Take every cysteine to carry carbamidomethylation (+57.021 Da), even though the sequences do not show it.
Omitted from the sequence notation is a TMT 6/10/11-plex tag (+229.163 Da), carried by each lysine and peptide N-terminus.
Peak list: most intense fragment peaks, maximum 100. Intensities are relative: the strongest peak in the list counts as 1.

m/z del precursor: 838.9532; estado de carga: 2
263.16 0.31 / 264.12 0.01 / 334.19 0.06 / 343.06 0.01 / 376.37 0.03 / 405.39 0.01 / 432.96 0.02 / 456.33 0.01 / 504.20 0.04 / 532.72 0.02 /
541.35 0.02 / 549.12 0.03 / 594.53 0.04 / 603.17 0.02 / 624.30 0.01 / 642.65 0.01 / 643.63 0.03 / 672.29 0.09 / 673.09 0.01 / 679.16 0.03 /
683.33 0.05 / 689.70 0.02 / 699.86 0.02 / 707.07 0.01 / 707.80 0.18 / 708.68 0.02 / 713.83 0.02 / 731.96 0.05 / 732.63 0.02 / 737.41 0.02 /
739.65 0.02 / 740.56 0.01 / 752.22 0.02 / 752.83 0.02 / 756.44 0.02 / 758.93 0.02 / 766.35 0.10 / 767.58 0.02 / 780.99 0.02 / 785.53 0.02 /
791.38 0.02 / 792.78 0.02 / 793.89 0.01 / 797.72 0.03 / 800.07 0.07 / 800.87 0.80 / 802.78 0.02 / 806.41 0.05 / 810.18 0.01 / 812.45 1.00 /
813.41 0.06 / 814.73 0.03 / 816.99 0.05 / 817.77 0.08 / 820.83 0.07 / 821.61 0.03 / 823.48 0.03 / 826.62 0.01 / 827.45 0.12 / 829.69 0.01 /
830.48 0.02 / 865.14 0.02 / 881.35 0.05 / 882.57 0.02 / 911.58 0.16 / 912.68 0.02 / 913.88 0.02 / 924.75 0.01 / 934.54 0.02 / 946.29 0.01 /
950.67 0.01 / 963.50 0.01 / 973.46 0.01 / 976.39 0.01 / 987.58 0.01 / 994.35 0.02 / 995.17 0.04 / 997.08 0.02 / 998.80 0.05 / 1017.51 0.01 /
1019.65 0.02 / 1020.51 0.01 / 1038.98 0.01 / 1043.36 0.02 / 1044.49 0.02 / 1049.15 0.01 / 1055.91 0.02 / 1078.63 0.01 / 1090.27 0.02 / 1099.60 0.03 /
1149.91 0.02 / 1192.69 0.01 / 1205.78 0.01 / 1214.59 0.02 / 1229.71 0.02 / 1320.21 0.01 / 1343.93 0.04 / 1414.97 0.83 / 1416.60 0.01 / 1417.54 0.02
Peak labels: 263.16 = y2 | 334.19 = y3 | 766.35 = y7 | 994.35 = y9 | 683.33 = b4 | 812.45 = b5 | 911.58 = b6 | 998.80 = b7 | 1099.60 = b8 | 1214.59 = b9 | 1343.93 = b10 | 1414.97 = b11 | 813.41 = b5 isotope | 912.68 = b6 isotope
Shortlist:
1) INLIEVSTDEAPF [almost certain]
Modifications: only the fixed ones
Elemental formula: C73[13C]4H122N15[15N]O25
Calculated monoisotopic mass: 1675.8872 Da
Cleavages seen: 8 of 12
Precursor neutral mass: 1675.892 Da
Termini: one end was not made by the enzyme

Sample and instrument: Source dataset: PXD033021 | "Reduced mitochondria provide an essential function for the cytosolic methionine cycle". The sample derives from Paratrimastix pyriformis. Sample conditions: material: cells; tmt channels: differential centrifugation subcellular fractions (LOPIT). Protein cleavage by trypsin. The measurements used Orbitrap Fusion as the mass spectrometer and CID for fragmentation. The fragment scans are low resolution (about ±0.5 m/z).